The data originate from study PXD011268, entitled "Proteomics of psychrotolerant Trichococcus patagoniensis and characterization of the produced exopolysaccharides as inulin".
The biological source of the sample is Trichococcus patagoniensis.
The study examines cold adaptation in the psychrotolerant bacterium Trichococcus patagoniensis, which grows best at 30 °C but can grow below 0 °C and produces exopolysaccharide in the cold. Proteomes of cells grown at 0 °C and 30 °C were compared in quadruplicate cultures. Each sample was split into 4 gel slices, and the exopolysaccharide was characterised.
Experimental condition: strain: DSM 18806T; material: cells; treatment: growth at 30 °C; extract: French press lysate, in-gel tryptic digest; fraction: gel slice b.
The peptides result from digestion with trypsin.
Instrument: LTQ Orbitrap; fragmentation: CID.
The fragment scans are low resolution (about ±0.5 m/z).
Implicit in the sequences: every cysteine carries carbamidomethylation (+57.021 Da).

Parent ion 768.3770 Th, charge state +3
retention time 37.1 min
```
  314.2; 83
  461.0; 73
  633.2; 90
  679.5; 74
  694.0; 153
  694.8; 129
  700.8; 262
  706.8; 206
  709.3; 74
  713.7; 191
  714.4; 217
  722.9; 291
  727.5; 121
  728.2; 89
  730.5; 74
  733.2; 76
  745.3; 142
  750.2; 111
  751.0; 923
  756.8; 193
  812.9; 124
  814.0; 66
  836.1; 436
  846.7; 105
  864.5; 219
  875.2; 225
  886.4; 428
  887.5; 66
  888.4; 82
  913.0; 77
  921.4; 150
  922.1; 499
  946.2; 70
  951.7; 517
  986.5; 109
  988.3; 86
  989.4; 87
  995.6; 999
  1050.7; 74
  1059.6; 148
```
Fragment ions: {"727.5": "y13(2+)", "836.1": "y15(2+) +GC", "886.4": "y16(2+) +T", "922.1": "y17(2+) +A", "995.6": "y18(2+) +F", "1059.6": "y19(2+) +Q", "706.8": "y19(3+)", "730.5": "y20(3+) +A", "314.2": "b3 +NAQ", "461.0": "b4 +F", "633.2": "b6 +AT", "846.7": "b16(2+)", "709.3": "y6-NH3", "913.0": "y17-H2O(2+)", "986.5": "y18-H2O(2+)", "1050.7": "y19-H2O(2+)"}
Candidates, best first:
1. NAQFATGCVIEGTVEDSVIHR, fairly high
PTMs: only the fixed ones
Chemical formula: C97H155N29O34S
Calculated mass: 2302.1012 Da
Precursor error: +3.5 ppm
Matched intensity: 44%
Backbone bonds with an ion: 8 of 20
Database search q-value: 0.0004
Protein's organism: Trichococcus patagoniensis
Order not fixed by the main ion series: G7-C8, V9-D16, S17-R21